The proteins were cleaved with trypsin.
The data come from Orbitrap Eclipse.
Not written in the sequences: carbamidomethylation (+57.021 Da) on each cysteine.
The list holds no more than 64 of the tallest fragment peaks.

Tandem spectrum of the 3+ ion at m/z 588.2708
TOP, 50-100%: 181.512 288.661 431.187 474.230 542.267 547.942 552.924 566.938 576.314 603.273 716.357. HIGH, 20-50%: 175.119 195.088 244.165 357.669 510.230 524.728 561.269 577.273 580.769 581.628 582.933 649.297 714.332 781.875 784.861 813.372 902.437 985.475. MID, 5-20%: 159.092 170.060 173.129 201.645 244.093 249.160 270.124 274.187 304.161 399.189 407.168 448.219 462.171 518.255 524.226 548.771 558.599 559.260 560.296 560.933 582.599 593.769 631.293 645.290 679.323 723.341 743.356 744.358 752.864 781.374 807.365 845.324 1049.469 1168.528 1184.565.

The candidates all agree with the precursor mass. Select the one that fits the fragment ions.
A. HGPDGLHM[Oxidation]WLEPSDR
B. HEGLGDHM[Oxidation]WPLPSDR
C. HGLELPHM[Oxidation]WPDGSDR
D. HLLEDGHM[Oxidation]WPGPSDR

A; HGPDGLHM[Oxidation]WLEPSDR. b and y ions that find a matching peak: 18 for A, 4 for B, 5 for C and 4 for D.

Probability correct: 0.99
Interpreted peaks: imm W at 159.092, y(1) at 175.119, b(2) at 195.088, b(7)++ at 357.669, b(4) at 407.168, b(8)++ at 431.187, y(4) at 474.230, b(9)++ at 524.226, b(6)-H2O at 559.260, p-CH4SO+++ at 566.938, b(6) at 577.273, b(10)++ at 580.769, p-NH3+++ at 582.599, p-NH3+++ iso1 at 582.933, y(9)++ at 593.769, y(5) at 603.273, b(11)++ at 645.290, b(7) at 714.332, y(6) at 716.357, y(13)-CH4SO++ at 752.864, y(14)-CH4SO++ at 781.374, y(13)++ at 784.861, y(14)++ at 813.372, y(7) at 902.437, y(8)-CH4SO at 985.475, y(8) at 1049.469, y(9)-H2O at 1168.528